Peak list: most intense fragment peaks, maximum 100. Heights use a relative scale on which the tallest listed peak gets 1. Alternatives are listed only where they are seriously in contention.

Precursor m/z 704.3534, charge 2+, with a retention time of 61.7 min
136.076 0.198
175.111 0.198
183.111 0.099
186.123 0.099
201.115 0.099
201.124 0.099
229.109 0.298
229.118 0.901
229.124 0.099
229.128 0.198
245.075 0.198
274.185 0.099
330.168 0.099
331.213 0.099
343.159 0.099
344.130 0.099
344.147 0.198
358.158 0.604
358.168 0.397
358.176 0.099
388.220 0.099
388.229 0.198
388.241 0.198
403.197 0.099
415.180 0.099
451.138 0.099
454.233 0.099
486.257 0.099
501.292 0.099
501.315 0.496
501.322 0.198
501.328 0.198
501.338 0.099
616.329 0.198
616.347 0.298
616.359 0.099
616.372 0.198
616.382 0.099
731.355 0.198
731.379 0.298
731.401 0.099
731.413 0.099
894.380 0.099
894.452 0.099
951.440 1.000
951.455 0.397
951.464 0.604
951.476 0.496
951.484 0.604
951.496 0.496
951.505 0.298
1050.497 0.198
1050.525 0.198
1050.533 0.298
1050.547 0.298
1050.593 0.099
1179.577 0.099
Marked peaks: 274.185 -> y2; 331.213 -> y3; 388.229 -> y4; 501.315 -> y5; 616.347 -> y6; 731.379 -> y7; 951.455 -> y9; 1050.525 -> y10; 1179.577 -> y11; 229.118 -> b2; 358.158 -> b3; 201.124 -> a2; 330.168 -> a3; 343.159 -> internal DIGG; 344.147 -> internal DEV; 136.076 -> Y immonium
Possible sequences:
1) LDEVGYDDIGGVR, probability 99%
Formula: C60H94N16O23
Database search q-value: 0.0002
Protein match: Uncharacterized protein (CHLRE_06g269950v5, A8HW56)

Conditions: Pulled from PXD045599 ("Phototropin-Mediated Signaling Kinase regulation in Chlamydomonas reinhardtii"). Source species: Chlamydomonas reinhardtii. Cleavage enzyme: trypsin. MS/MS acquired on TripleTOF 5600.